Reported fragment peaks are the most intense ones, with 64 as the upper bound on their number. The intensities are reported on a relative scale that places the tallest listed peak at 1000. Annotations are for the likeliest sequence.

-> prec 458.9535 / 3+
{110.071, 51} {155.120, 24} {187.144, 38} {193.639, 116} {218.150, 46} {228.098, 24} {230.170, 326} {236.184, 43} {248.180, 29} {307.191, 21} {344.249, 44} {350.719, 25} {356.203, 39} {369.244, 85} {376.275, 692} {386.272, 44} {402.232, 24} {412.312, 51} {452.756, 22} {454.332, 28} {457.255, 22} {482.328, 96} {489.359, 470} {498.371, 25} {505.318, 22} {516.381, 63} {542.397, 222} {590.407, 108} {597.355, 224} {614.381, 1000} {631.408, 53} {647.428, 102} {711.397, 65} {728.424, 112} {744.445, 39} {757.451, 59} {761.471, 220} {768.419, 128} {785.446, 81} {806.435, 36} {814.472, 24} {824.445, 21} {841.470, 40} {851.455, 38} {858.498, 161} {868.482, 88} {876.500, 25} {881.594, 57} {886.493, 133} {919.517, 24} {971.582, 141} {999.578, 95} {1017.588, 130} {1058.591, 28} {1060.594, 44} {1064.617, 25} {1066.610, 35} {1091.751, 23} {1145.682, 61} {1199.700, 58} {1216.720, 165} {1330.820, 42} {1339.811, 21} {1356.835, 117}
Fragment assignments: [(193.639, "b1²⁺"), (230.170, "cleaved tag"), (356.203, "b4-NH3²⁺"), (376.275, "y1"), (386.272, "b1"), (482.328, "b2-NH3"), (489.359, "y2"), (590.407, "y3"), (597.355, "b3-NH3"), (614.381, "b3"), (647.428, "y4"), (711.397, "b4-NH3"), (728.424, "b4"), (744.445, "y5-NH3"), (757.451, "a5"), (761.471, "y5"), (768.419, "b5-NH3"), (785.446, "b5"), (858.498, "a6"), (868.482, "b6-H2O"), (876.500, "y6"), (886.493, "b6"), (971.582, "a7"), (999.578, "b7")]
Possible sequences:
#1 [TMT6plex]-RIDNGTLK[TMT6plex] (almost certain, 99%)
Modified residues: a TMT 6/10/11-plex tag on the N-terminus and a TMT 6/10/11-plex tag on K8
Monoisotopic mass: 1373.8396 Da
Precursor error: -0.7 ppm
Matched intensity: 70%
Cleavages seen: 7 of 7

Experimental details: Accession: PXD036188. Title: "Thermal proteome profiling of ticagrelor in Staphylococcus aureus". The sample was obtained from Staphylococcus aureus. The sample: tmt mix: ticagrelor doses and temperatures (2D thermal proteome profiling). The sample was digested using trypsin. Source instrument: Q Exactive.